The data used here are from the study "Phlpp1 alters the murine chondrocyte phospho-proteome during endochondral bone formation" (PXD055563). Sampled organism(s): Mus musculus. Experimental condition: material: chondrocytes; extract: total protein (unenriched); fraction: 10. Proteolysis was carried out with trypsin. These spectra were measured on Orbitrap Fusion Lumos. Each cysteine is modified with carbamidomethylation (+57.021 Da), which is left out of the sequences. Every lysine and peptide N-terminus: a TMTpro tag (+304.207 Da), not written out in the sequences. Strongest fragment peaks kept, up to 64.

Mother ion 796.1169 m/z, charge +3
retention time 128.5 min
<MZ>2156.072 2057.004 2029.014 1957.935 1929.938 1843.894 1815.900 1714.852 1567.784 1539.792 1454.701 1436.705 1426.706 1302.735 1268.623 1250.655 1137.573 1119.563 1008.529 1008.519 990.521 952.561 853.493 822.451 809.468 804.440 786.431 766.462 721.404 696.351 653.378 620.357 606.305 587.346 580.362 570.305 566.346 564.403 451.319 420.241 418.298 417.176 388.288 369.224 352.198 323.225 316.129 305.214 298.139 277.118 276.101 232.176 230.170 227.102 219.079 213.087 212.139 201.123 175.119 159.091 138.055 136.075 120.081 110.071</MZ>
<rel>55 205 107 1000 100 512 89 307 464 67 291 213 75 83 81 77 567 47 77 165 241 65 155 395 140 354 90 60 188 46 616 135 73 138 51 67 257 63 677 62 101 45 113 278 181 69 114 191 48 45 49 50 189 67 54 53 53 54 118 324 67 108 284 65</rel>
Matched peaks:
- y1 +K, 451.319
- y2 +D, 566.346
- y3 +S, 653.378
- y4 +L, 766.462
- y5 +S, 853.493
- y6 +V, 952.561
- b1 +D, 420.241
- b3 +SI, 620.357
- b4 +T, 721.404
- b5 +T, 822.451
- b6 +W, 1008.529
- b7 +E, 1137.573
- b8 +I, 1250.655
- b5-18, 804.440
- b6-18, 990.521
- b7-18, 1119.563
- internal TWE, 417.176
- Imm-W, 159.091
- tag ion, 305.214
What it could be:
#1 DSITTWEILAVSLSDK, 0.99
PTMs: only the fixed ones
Calculated mass: 2385.3288 Da
Share of listed intensity explained: 41%
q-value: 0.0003
Neutral mass: 2385.329 Da
Stretches of unproven order: S2-I3, L9-A10